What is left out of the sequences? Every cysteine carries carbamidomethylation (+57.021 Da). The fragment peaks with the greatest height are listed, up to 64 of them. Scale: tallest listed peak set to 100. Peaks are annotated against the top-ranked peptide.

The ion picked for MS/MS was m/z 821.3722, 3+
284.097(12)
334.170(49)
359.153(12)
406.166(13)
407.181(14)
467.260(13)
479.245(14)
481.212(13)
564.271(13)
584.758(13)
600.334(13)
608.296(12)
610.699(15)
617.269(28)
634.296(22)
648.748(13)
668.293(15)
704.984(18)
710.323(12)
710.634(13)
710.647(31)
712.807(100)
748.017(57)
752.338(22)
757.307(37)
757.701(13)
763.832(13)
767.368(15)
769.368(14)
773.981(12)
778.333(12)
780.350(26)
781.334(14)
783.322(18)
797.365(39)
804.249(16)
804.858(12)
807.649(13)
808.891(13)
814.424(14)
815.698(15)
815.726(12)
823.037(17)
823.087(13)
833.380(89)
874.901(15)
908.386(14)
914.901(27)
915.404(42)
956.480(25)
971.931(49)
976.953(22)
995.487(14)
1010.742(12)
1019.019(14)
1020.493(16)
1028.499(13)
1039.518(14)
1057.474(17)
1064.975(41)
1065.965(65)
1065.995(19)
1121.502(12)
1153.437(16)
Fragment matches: y6+ = 668.293, y7+ = 783.322, y12++ = 712.807, y14++ = 804.858, y15++ = 833.380, y16++ = 914.901, y17++ = 971.931, y18++ = 1064.975, y19++ = 1121.502, b3+ = 334.170, b5+ = 634.296, b6+ = 797.365, y3-H2O+ = 359.153, b5-NH3+ = 617.269, b6-NH3+ = 780.350, b8-NH3+ = 908.386, b9-H2O+ = 1020.493, prec-NH3+++ = 815.698, int(PQTWED) = 757.307, y16++ isotope = 915.404
First choice: GYIWNYGAIPQTWEDPGHN[+0.9840]DK
Confidence: 80%
Next best: something unlisted 20%

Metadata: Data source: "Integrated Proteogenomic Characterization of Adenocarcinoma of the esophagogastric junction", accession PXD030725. Sample species: Homo sapiens. Tissue ground under liquid nitrogen, lysed, TCA precipitated, trypsin digested; phosphopeptides enriched by IMAC; nanoElute reversed-phase gradient, timsTOF Pro in PASEF mode. Experimental condition: material: esophagogastric junction tissue. The protein sample was treated with trypsin for digestion.